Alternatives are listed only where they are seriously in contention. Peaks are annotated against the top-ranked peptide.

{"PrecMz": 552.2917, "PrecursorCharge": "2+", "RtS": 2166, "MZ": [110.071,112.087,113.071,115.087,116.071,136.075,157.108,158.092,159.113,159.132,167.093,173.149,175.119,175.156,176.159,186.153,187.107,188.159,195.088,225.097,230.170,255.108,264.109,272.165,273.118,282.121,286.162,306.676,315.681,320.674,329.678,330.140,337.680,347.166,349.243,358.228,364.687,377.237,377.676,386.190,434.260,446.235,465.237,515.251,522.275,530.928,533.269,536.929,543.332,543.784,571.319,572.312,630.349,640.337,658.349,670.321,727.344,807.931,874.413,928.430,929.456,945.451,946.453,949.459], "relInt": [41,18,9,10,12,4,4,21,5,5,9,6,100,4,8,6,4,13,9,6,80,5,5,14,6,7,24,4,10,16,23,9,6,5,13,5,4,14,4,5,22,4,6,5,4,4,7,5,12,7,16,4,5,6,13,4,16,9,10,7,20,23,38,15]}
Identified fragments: [(110.071, "immonium H"), (112.087, "immonium R-NH3"), (157.108, "y1-H2O"), (158.092, "y1-NH3"), (159.113, "internal SV-CO"), (167.093, "internal GH-CO"), (175.119, "y1"), (187.107, "internal SV"), (195.088, "internal GH"), (225.097, "internal HS"), (230.170, "tag ion"), (264.109, "internal GHS-H2O"), (273.118, "y2-NH3"), (282.121, "internal GHS"), (320.674, "b4-H2O^2+"), (329.678, "b4^2+"), (330.140, "y3-NH3"), (347.166, "y3"), (349.243, "a1"), (377.237, "b1"), (434.260, "b2"), (446.235, "y4"), (465.237, "b7^2+"), (515.251, "y5-H2O"), (533.269, "y5"), (543.784, "precursor-NH3^2+"), (571.319, "b3"), (640.337, "b4-H2O"), (658.349, "b4"), (670.321, "y6"), (727.344, "y7")]
Proposed peptide: [+229.1629]-FGHSVGDR
ID confidence: firm, 99%
Next best: none found
Modifications: a TMT 6/10/11-plex tag on the N-terminus
Precursor mass error: -3.1 ppm
Explained intensity: 61%
Bonds covered: 6 of 7
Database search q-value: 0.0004
Source protein: Inter-alpha-trypsin inhibitor heavy chain H4 (ITIH4, Q3T052)
Residues: 626-633
Species: Bos taurus
Neutral mass: 1102.569 Da
Stretches of unproven order: G6-D7

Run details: Sample origin: Bos taurus. Experimental condition: strain: Holstein; material: blood plasma. The protease here was trypsin. The mass spectrometer was Q Exactive Plus.